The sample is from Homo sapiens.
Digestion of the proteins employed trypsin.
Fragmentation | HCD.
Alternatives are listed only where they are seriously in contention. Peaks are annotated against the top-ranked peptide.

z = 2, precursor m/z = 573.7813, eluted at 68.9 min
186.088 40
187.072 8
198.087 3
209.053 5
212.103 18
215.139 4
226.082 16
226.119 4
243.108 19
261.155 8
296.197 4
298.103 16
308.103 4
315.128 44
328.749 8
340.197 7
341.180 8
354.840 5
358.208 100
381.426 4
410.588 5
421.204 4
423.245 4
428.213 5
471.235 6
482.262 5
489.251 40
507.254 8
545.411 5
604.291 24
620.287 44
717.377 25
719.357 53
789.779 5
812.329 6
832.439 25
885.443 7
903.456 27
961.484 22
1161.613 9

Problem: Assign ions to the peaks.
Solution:
261.155 → y2 +NK
358.208 → y3 +P
489.251 → y4 +M
620.287 → y5 +M
719.357 → y6 +V
832.439 → y7 +L
961.484 → y8 +Q(+0.98)
186.088 → b2 +GQ
315.128 → b3 +Q(+0.98)
428.213 → b4 +L
340.197 → y3-H2O
341.180 → y3-NH3
471.235 → y4-H2O
298.103 → b3-NH3
212.103 → PN internal

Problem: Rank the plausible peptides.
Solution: GQQ(+0.98)LVMMPNK, 0.90

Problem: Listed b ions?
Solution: b2, b3 and b4.